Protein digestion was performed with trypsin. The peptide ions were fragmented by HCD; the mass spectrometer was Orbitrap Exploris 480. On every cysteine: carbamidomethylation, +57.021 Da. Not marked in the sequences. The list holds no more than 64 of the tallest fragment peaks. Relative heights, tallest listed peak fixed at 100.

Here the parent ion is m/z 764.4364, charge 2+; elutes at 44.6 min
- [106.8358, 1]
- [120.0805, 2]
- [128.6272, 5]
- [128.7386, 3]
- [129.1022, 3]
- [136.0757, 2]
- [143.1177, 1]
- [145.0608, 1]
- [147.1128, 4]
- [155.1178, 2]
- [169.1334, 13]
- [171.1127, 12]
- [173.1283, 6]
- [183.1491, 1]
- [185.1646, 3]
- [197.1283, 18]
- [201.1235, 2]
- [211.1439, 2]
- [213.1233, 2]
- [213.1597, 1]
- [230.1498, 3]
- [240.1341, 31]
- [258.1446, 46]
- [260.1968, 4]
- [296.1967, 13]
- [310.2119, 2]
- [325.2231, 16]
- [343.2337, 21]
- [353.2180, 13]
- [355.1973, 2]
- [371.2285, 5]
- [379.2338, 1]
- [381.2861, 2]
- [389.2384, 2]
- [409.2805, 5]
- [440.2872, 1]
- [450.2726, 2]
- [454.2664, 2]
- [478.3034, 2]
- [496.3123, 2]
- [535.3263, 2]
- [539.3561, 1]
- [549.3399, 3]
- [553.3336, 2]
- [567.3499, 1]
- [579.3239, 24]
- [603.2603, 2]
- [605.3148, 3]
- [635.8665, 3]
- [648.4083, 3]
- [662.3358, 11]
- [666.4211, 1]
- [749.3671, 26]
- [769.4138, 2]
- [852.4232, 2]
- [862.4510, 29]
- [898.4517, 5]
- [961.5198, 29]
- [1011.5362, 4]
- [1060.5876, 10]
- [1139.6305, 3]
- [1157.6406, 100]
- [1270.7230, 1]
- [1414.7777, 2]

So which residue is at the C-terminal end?
That is lysine (K).

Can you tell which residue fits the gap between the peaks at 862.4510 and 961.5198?
gap=99.0688; residue=valine (V); residue mass=99.0684

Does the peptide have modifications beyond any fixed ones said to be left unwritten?
None to report.

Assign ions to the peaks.
y1 = 147.1128; y2 = 260.1968; y3 = 389.2384; y5 = 605.3148; y6 = 662.3358; y7 = 749.3671; y8 = 862.4510; y9 = 961.5198; y10 = 1060.5876; y11 = 1157.6406; y11²⁺ = 579.3239; y12 = 1270.7230; y12²⁺ = 635.8665; y14 = 1414.7777; b2 = 171.1127; b3 = 258.1446; b4 = 371.2285; b6 = 567.3499; b7 = 666.4211; b12 = 1139.6305; y1-H2O = 129.1022; b3-H2O = 240.1341; b4-H2O = 353.2180; b5-H2O = 450.2726; b6-H2O = 549.3399; b7-H2O = 648.4083; a2 = 143.1177; a3 = 230.1498; a4 = 343.2337; a6 = 539.3561; int(GS) = 145.0608; int(PV-CO) = 169.1334; int(SL-CO) = 173.1283; int(LP-CO) = 183.1491; int(VL-CO) = 185.1646; int(PV) = 197.1283; int(SL) = 201.1235; int(LP) = 211.1439; int(VL) = 213.1597; int(PVV) = 296.1967; int(LPV) = 310.2119; int(GSLP) = 355.1973; int(LPVV) = 409.2805; int(PVVLS) = 496.3123; int(PVVLSG) = 553.3336

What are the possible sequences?
#1 LGSLPVVLSGSEELK 99%

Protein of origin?
Probable acyl-CoA dehydrogenase fadE25 (C0Q92_10770, A0A845VFJ7, Streptomyces albidoflavus), residues 99 to 113 (not unique: other genes encoding it, 1).

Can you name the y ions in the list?
y1, y2, y3, y5, y6, y7, y8, y9, y10, y11, y12 and y14.

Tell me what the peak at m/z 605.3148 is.
The identity of the m/z 605.3148 peak is y5: the last 5 residues (SEELK), charge 1+.

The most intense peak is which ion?
The peak at m/z 1157.6406 is y11: the last 11 residues (PVVLSGSEELK), charge 1+.